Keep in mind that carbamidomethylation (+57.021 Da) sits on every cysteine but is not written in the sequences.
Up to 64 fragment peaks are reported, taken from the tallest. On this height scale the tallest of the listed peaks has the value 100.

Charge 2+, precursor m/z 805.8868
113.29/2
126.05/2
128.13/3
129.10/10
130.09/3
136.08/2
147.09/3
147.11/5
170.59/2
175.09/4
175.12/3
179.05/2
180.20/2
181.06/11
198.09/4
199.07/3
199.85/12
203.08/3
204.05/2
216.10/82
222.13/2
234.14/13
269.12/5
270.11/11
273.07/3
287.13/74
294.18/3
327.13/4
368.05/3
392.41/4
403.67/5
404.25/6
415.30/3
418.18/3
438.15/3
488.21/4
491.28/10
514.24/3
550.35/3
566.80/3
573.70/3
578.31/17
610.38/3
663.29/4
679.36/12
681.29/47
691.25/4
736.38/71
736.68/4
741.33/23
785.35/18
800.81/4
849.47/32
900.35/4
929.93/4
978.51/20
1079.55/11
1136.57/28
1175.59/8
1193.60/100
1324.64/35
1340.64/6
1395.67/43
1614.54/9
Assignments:
y1 +K 147.11
y2 +S 234.14
y4 +GL 404.25
y5 +S 491.28
y6 +S 578.31
y7 +T 679.36
y8 +G 736.38
y9 +L 849.47
y10 +E 978.51
y11 +T 1079.55
y12 +G 1136.57
y13 +G 1193.60
y14 +M 1324.64
y15 +A 1395.67
b2 +SQ 216.10
b3 +A 287.13
b4 +M 418.18
y1-H2O 129.10
y1-NH3 130.09
y13-H2O 1175.59
b2-H2O 198.09
b2-NH3 199.07
b3-H2O 269.12
b3-NH3 270.11
AM-CO internal 175.09
AM internal 203.08
Best candidate: SQAMGGTELGTSSGLSK
Estimated probability: 0.99
PTMs: none; Formula: C64H111N19O27S; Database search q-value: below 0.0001; Protein: Putative nascent polypeptide associated complex alpha subunit (Nac alpha) (G4VGM8); Position in protein: 129-145; Protein's organism: Schistosoma mansoni; Observed mass: 1609.759 Da; Stretches of unproven order: S1-Q2, G14-L15

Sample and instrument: Source organism: Schistosoma mansoni. Experimental condition: material: esophageal fragment of adult worm; time: adult, 45 days after mouse infection. Protease for the digest: trypsin. Run on Q Exactive HF.